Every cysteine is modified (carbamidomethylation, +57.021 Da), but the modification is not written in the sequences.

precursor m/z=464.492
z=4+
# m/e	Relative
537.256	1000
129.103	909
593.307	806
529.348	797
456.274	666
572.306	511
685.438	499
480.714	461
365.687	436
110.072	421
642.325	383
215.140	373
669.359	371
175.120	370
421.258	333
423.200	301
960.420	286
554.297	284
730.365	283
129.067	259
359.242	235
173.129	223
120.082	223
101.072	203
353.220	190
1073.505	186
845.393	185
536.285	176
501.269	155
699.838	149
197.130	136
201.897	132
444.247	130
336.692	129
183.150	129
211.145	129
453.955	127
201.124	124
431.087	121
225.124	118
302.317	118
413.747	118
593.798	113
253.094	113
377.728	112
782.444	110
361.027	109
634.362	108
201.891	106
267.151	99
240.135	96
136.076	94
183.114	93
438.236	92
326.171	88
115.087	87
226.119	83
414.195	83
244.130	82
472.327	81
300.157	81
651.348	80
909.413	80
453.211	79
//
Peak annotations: 175.120 y1, 421.258 y3, 536.285 y4, 593.307 y5, 730.365 y6, 365.687 y6^2+, 244.130 y6^3+, 845.393 y7, 423.200 y7^2+, 960.420 y8, 480.714 y8^2+, 1073.505 y9, 537.256 y9^2+, 593.798 y10^2+, 642.325 y11^2+, 699.838 y12^2+, 129.067 b2, 572.306 b6, 669.359 b7, 782.444 b8, 414.195 y7-H2O^2+, 554.297 b6-H2O, 651.348 b7-H2O, 101.072 a2, 173.129 int(SL-CO), 183.114 int(SL-H2O), 183.150 int(PL-CO), 201.124 int(SL), 211.145 int(PL), 253.094 int(DH), 326.171 int(DPL), 444.247 int(SLKD), 110.072 immonium H, 120.082 immonium F
Possible peptides:
  AGSLKDPLLDDHGDFVR (99%)
Elemental formula: C81H127N23O27
Calculated mass: 1853.9272 Da
Backbone bonds with an ion: 12 of 16
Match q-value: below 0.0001
From protein: Unconventional myosin-VI (MYO6, E1BPK6)
Residues: 303-319
Order taken from the database: A1-G2, S3-K5, F15-V16

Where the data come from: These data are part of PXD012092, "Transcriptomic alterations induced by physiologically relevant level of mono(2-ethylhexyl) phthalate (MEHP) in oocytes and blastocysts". The sample was taken from Bos taurus. Experimental condition: material: in vitro matured oocytes (pool of 200). enzyme=trypsin. What were the spectra measured on? Q Exactive.